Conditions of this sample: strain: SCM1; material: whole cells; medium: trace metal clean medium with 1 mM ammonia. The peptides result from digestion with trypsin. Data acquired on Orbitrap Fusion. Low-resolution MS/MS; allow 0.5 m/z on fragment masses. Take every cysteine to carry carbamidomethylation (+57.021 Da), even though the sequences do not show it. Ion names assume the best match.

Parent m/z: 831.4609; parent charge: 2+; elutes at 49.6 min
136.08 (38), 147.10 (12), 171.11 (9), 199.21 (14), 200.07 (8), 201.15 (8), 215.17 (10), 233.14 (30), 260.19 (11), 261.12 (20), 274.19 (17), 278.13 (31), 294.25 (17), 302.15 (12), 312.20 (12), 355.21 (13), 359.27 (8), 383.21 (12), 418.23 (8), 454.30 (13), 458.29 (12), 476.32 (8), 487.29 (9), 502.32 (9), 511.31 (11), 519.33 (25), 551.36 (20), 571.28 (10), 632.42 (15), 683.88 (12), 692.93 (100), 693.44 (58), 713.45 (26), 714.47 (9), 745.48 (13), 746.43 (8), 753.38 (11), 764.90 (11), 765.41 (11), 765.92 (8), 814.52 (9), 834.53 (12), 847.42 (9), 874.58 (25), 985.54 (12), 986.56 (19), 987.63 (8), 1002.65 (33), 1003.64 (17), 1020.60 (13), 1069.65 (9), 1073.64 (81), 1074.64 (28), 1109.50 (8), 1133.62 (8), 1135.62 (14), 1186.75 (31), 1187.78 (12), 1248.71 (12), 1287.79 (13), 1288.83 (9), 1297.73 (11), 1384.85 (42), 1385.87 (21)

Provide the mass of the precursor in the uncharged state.
It is 1660.907 Da, since (m/z − 1.00728) × 2 gives that value.

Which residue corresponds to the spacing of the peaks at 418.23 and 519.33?
A residue mass of 101.05, that of threonine (T), matches the observed gap of 101.10.

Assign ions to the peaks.
692.93 y13^2+, 1073.64 y10, 1384.85 y13, 1002.65 y9, 1186.75 y11, 278.13 b2, 1074.64 y10 iso1, 874.58 y8, 519.33 y5, 1385.87 y13 iso1, 261.12 b2-17, 1003.64 y9 iso1, 632.42 y6, 1287.79 y12, 745.48 y7, 985.54 y9-17, 458.29 b4-18, 1187.78 y11 iso1, 147.10 y1, 260.19 y2, 571.28 b5-18, 1288.83 y12 iso1, 476.32 b4, 418.23 y4

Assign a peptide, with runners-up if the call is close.
1. YNPTLAQEIITSALK, 0.99

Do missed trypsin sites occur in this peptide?
None.